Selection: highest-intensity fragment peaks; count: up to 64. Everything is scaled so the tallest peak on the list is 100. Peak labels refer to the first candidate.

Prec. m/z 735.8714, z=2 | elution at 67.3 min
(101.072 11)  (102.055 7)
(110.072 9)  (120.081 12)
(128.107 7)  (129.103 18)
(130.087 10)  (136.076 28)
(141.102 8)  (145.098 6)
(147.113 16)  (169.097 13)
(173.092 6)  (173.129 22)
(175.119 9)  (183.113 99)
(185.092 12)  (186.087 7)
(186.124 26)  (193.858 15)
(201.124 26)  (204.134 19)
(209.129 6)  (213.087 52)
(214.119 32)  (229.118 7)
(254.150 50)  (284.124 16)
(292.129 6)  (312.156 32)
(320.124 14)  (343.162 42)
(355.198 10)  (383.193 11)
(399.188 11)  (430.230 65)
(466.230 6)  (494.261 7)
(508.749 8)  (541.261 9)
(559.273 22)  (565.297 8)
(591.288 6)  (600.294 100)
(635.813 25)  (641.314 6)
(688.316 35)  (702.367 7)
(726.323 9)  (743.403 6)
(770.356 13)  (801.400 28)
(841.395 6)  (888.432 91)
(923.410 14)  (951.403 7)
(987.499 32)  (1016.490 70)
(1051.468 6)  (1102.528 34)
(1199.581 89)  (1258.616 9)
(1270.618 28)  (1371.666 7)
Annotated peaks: 600.294: y(11) 2+; 183.113: b(2)-H2O; 888.432: y(8); 1199.581: y(11); 430.230: y(4); 213.087: int PD; 254.150: b(3)-H2O; 688.316: y(6); 1102.528: y(10); 312.156: int PDV; 987.499: y(9); 801.400: y(7); 1270.618: y(12); 201.124: b(2); 186.124: y(2)-H2O; 635.813: y(12) 2+; 173.129: a(2); 559.273: y(5); 204.134: y(2); 129.103: y(1)-H2O; 284.124: int APD; 147.113: y(1); 169.097: int AP; 185.092: int PD-CO; 399.188: int PDVS; 383.193: int APDV; 130.087: y(1)-NH3; 541.261: y(5)-H2O; 141.102: int AP-CO; 565.297: b(6)-H2O; 102.055: imm(E); 1371.666: y(13); 173.092: int TA; 466.230: b(5)-H2O; 641.314: int PDVSIE; 591.288: y(11)-H2O 2+; 145.098: int TA-CO
Assignment: VTAPDVSIEEPEGK - 99%
Mods: none
Chemical formula: C63H103N15O25
Theoretical neutral mass: 1469.7250 Da
Error: +2.2 ppm
Intensity explained: 73%
Cleavages seen: 12 of 13

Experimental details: The sample material stems from Homo sapiens. The sample: material: saliva; clinical group: healthy; fraction: 7. The fragmentation method was HCD.